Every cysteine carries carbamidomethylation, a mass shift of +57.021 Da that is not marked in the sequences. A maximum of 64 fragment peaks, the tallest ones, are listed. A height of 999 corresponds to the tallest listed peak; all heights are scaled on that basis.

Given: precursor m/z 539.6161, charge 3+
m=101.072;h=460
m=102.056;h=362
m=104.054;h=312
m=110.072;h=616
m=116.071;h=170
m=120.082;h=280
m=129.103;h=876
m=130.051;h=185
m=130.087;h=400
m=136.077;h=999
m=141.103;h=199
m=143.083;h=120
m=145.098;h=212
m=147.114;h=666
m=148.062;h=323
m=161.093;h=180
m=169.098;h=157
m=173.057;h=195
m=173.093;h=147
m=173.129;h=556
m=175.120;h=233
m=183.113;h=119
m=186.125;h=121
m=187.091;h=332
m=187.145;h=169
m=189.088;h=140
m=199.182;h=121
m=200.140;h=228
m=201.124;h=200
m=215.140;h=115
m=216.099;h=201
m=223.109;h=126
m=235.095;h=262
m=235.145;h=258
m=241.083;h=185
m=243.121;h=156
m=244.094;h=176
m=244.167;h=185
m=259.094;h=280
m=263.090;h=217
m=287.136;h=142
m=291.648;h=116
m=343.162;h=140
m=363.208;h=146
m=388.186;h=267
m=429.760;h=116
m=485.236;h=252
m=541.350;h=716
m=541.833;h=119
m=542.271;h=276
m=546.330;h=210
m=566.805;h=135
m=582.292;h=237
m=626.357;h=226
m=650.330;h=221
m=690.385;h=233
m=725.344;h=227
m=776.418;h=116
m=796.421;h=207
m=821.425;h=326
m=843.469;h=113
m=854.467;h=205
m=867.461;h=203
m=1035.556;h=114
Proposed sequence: TSQAPPPAASYSQAIK
Certainty: almost certain
Not ruled out: none
Modified residues: none
Chemical formula: C71H113N19O24
Share of listed intensity explained: 37%
Bond coverage: 8 of 15
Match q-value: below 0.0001
Protein: Isoleucine biosynthesis protein (MMD1, A0A1D8PDX5)
Ion assignments:
m=101.072;h=460 (Q immonium)
m=102.056;h=362 (unassigned)
m=104.054;h=312 (unassigned)
m=110.072;h=616 (unassigned)
m=116.071;h=170 (unassigned)
m=120.082;h=280 (unassigned)
m=129.103;h=876 (y1-H2O)
m=130.051;h=185 (unassigned)
m=130.087;h=400 (y1-NH3)
m=136.077;h=999 (Y immonium)
m=141.103;h=199 (unassigned)
m=143.083;h=120 (unassigned)
m=145.098;h=212 (unassigned)
m=147.114;h=666 (y1)
m=148.062;h=323 (unassigned)
m=161.093;h=180 (a2)
m=169.098;h=157 (unassigned)
m=173.057;h=195 (unassigned)
m=173.093;h=147 (unassigned)
m=173.129;h=556 (unassigned)
m=175.120;h=233 (unassigned)
m=183.113;h=119 (unassigned)
m=186.125;h=121 (unassigned)
m=187.091;h=332 (unassigned)
m=187.145;h=169 (unassigned)
m=189.088;h=140 (b2)
m=199.182;h=121 (unassigned)
m=200.140;h=228 (unassigned)
m=201.124;h=200 (unassigned)
m=215.140;h=115 (unassigned)
m=216.099;h=201 (unassigned)
m=223.109;h=126 (unassigned)
m=235.095;h=262 (unassigned)
m=235.145;h=258 (unassigned)
m=241.083;h=185 (unassigned)
m=243.121;h=156 (unassigned)
m=244.094;h=176 (unassigned)
m=244.167;h=185 (unassigned)
m=259.094;h=280 (unassigned)
m=263.090;h=217 (unassigned)
m=287.136;h=142 (int(SQA))
m=291.648;h=116 (unassigned)
m=343.162;h=140 (unassigned)
m=363.208;h=146 (int(APPP))
m=388.186;h=267 (b4)
m=429.760;h=116 (unassigned)
m=485.236;h=252 (b5)
m=541.350;h=716 (unassigned)
m=541.833;h=119 (unassigned)
m=542.271;h=276 (unassigned)
m=546.330;h=210 (y5)
m=566.805;h=135 (y11²⁺)
m=582.292;h=237 (b6)
m=626.357;h=226 (unassigned)
m=650.330;h=221 (unassigned)
m=690.385;h=233 (unassigned)
m=725.344;h=227 (unassigned)
m=776.418;h=116 (unassigned)
m=796.421;h=207 (y7)
m=821.425;h=326 (b9)
m=843.469;h=113 (unassigned)
m=854.467;h=205 (unassigned)
m=867.461;h=203 (y8)
m=1035.556;h=114 (y10)

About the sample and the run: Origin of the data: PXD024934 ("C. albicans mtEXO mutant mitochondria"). The material is from Candida albicans. Conditions of this sample: material: isolated mitochondria; extract: FASP trypsin digest. Protease used: trypsin. Note that the data were acquired on LTQ Orbitrap Elite with HCD fragmentation.